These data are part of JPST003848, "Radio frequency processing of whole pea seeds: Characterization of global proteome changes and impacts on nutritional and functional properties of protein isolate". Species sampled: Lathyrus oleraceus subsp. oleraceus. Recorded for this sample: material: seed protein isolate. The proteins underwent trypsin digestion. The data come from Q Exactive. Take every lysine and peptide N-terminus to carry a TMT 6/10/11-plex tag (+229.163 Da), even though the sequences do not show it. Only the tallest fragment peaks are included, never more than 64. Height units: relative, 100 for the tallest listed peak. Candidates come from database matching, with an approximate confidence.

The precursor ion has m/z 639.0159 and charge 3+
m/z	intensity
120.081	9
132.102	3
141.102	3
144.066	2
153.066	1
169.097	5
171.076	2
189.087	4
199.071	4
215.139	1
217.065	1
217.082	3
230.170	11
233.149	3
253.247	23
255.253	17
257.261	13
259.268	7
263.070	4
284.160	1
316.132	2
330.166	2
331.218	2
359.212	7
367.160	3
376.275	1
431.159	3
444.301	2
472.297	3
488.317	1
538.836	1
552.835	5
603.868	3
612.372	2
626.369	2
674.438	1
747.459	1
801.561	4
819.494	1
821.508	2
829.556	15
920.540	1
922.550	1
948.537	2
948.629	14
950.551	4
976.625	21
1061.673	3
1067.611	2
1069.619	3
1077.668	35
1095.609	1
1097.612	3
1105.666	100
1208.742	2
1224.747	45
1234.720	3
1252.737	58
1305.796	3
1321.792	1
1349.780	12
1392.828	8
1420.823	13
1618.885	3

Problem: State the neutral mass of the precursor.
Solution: Applying (m/z − 1.00728) × 3 yields 1914.026 Da.

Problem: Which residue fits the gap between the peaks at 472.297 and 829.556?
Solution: gap=357.259; residue=lysine (K) with a TMT 6/10/11-plex tag; residue mass=357.258

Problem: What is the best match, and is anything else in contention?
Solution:
- EIKFEFPAM[Oxidation]DTL: 0.99

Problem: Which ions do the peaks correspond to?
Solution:
132.102: y1
233.149: y2
359.212: b1
472.297: b2
829.556: b3
976.625: b4
1105.666: b5
1252.737: b6
1349.780: b7
1420.823: b8
215.139: y2-H2O
330.166: y3-H2O
1234.720: b6-H2O
1618.885: b10-CH4SO
331.218: a1
444.301: a2
801.561: a3
948.629: a4
1077.668: a5
1321.792: a7
1392.828: a8
141.102: internal PA-CO
169.097: internal PA
189.087: internal DT-CO
199.071: internal DT-H2O
217.082: internal DT
263.070: internal M[Oxidation]D
316.132: internal PAM[Oxidation]
431.159: internal PAM[Oxidation]D
747.459: internal IKFE
120.081: imm. F
230.170: cleaved tag